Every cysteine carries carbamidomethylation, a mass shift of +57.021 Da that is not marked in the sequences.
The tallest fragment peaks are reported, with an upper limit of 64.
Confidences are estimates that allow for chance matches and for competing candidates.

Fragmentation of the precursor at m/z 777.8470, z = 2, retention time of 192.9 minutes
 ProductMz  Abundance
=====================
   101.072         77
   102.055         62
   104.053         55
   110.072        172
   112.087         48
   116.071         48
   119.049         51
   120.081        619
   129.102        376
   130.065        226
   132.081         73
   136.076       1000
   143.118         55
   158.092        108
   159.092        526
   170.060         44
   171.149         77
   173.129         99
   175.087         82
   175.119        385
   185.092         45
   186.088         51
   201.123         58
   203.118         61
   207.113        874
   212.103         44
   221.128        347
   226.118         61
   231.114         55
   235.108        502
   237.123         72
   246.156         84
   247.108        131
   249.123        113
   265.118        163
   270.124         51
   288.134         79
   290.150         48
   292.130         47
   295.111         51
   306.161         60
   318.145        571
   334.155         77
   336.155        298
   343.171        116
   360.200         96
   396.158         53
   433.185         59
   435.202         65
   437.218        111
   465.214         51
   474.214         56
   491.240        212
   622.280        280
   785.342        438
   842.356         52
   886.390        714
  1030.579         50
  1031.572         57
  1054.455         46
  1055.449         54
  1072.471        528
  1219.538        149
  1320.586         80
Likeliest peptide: AYTFWTYMMNAR (confidence 99%)
Formula: C72H99N17O18S2
Monoisotopic mass: 1553.6795 Da
Explained intensity: 81%
Source protein: DNA repair nuclease/redox regulator APEX1 (APEX1, P27695)
Residues: 263-274
Organism: Homo sapiens
Assigned peaks:
M immonium	104.053
R-NH3 immonium	112.087
F immonium	120.081
Y immonium	136.076
y1-NH3	158.092
W immonium	159.092
y1	175.119
int. NA	186.088
a2	207.113
int. TF-CO	221.128
int. TF-H2O	231.114
b2	235.108
int. YT-CO	237.123
y2	246.156
int. YT-H2O	247.108
int. TF	249.123
int. YT	265.118
int. WT-H2O	270.124
int. WT	288.134
int. YM	295.111
int. FW-CO	306.161
b3-H2O	318.145
int. FW	334.155
b3	336.155
y3-NH3	343.171
y3	360.200
int. TYM	396.158
int. TFW	435.202
b4-H2O	465.214
y4-NH3	474.214
y4	491.240
y5	622.280
y6	785.342
y7	886.390
y8-H2O	1054.455
y8-NH3	1055.449
y8	1072.471
y9	1219.538
y10	1320.586

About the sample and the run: The sample originates from Homo sapiens. Sample conditions: material: peripheral blood mononuclear cells; treatment: inflammatory stimulation; extract: nuclear proteins; method: Q Exactive LC-MS/MS. The data were collected using HCD fragmentation.